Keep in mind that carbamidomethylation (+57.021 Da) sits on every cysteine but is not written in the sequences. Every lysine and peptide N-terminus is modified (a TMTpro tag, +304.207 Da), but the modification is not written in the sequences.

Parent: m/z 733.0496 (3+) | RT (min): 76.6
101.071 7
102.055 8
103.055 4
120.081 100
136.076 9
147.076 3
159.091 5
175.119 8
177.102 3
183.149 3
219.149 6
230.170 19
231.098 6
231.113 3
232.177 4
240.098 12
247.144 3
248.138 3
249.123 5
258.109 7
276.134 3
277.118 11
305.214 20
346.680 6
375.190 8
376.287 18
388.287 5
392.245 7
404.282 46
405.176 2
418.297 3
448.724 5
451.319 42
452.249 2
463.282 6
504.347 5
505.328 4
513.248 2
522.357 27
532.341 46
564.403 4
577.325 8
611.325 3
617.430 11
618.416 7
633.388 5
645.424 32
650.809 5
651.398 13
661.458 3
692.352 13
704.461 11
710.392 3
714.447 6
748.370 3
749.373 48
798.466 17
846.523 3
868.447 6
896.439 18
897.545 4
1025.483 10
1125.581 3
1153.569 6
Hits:
- SANDGFEQFVFEAK - 0.99
Modified residues: only the fixed ones; Molecular formula: C88[13C]14H151N19[15N]4O30; Precursor mass error: -3.6 ppm; Backbone bonds with an ion: 11 of 13; Measured neutral mass: 2196.127 Da
What each peak is:
451.32 y1
522.36 y2
651.40 y3
798.47 y4
392.25 b1
463.28 b2
577.33 b3
692.35 b4
749.37 b5
896.44 b6
1025.48 b7
504.35 y2-H2O
505.33 y2-NH3
633.39 y3-H2O
868.45 a6
219.15 int. FV-CO
240.10 int. EQ-H2O
247.14 int. FV
248.14 int. QF-CO
249.12 int. FE-CO
258.11 int. EQ
276.13 int. QF
277.12 int. FE
405.18 int. FEQ
101.07 immonium Q
102.06 immonium E
120.08 immonium F
305.21 whole tag

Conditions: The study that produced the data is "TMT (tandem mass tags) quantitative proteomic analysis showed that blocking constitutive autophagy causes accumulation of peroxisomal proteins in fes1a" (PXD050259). Source species: Arabidopsis thaliana. Conditions of this sample: material: seedlings; medium: MS solid medium. Proteins were digested with trypsin. Instrument: Q Exactive HF (fragmentation by HCD).